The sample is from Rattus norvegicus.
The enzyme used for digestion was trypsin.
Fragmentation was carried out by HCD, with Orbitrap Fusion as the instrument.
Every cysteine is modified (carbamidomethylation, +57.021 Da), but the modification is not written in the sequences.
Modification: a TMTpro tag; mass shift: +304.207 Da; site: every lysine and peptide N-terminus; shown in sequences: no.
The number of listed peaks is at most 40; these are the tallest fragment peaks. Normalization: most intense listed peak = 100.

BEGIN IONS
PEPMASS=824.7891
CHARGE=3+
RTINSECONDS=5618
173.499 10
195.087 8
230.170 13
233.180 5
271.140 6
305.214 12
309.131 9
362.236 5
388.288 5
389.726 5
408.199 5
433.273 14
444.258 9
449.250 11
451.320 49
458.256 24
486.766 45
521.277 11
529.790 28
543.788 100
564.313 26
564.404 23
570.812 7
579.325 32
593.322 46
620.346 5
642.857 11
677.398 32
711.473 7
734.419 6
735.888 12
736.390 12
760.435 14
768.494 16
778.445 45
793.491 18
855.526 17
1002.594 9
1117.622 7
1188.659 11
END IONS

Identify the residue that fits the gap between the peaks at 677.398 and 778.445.
Delta = 101.047; match: threonine (T) (residue mass 101.048).

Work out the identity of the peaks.
195.087 -> int HG, 271.140 -> int GNV, 305.214 -> whole tag, 309.131 -> int HGN, 362.236 -> b_1, 408.199 -> int HGNV, 433.273 -> b_2, 449.250 -> b_6-H2O++, 451.320 -> y_1, 458.256 -> b_6++, 486.766 -> b_7++, 543.788 -> b_8++, 564.313 -> b_3, 564.404 -> y_2, 593.322 -> b_9++, 642.857 -> b_10++, 677.398 -> b_4, 711.473 -> y_3, 735.888 -> b_12++, 736.390 -> b_12++ M+1, 760.435 -> b_5-H2O, 768.494 -> y_4, 778.445 -> b_5, 855.526 -> y_5, 1002.594 -> y_6, 1117.622 -> y_7, 1188.659 -> y_8

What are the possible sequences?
{"GAMLTHGNVVADFSGFLK": "secure, 99%"}

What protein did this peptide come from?
Long-chain-fatty-acid--CoA ligase 6 (Acsl6, P33124), residues 285 to 302.

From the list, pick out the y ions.
y1, y2, y3, y4, y5, y6, y7 and y8.

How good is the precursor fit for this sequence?
Computed m/z 824.7903, giving -1.5 ppm error.